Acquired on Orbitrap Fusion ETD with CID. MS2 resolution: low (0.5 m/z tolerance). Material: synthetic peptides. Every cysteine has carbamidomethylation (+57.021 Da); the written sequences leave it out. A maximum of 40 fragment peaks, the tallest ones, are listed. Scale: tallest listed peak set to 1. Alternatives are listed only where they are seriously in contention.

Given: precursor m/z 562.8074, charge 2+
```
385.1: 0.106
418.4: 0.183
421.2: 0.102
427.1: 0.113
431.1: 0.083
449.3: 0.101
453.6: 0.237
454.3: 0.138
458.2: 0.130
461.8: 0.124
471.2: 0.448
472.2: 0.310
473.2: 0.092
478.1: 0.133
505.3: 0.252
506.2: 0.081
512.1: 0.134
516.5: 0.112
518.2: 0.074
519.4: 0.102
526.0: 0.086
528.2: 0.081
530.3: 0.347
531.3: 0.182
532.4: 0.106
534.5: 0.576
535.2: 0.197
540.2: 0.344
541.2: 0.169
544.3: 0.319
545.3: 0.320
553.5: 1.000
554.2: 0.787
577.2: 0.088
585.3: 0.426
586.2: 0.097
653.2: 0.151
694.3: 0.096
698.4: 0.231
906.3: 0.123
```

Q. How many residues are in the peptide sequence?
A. A total of 10 residues.

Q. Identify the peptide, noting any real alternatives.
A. DSSHLLSPLR, 0.99

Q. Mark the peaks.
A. 385.1: y3; 418.4: y7^2; 427.1: b4; 454.3: y4-18; 461.8: y8^2; 505.3: y9^2; 540.2: b5; 553.5: prec-18^2; 585.3: y5; 586.2: y5 M+1; 653.2: b6; 698.4: y6

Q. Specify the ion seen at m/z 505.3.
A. m/z 505.3 is identified as y9^2, representing the last 9 residues (SSHLLSPLR), charge 2+.

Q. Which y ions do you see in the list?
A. y3, y5, y6, y7, y8 and y9.

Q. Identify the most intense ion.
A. m/z: 553.5 | Ion: prec-18^2 | Description: the whole peptide after loss of water